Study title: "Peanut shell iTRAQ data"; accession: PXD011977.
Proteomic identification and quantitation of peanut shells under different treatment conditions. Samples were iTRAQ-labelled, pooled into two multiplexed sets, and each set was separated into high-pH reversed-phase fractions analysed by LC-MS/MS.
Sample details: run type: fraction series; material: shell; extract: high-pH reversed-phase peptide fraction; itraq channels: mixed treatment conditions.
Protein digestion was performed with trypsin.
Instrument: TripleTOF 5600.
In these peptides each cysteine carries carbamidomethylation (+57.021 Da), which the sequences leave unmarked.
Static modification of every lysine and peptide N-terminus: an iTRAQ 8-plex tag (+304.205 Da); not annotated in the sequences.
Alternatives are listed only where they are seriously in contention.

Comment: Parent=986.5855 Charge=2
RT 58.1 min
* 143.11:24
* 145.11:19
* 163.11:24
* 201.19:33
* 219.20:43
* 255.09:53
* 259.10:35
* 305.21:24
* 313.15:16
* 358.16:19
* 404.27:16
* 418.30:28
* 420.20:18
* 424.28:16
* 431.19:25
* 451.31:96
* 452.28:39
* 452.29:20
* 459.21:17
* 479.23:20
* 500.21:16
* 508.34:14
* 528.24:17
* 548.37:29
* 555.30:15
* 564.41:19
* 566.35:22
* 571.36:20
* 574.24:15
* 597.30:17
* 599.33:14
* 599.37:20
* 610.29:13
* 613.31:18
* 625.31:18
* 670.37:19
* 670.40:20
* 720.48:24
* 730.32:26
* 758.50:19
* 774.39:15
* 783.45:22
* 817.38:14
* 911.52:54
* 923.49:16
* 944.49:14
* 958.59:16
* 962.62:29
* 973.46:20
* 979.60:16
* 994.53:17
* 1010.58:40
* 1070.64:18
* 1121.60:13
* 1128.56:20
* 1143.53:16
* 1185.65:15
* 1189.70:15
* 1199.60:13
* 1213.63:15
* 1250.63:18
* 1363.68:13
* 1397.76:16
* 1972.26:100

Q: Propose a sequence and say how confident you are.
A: FFALQVLEGVIK
Assignment confidence: 99%

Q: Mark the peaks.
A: 451.31 (y1); 911.52 (b5); 452.28 (b1); 962.62 (y6); 305.21 (cleaved tag); 720.48 (y4); 571.36 (a2); 564.41 (y2); 424.28 (a1)

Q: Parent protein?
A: methionine--tRNA ligase (Ahy_A03g016141, A0A445E2D4), residues 1015 to 1026; the same sequence is also encoded elsewhere (other genes: 1).

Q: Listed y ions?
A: y1, y2, y4 and y6.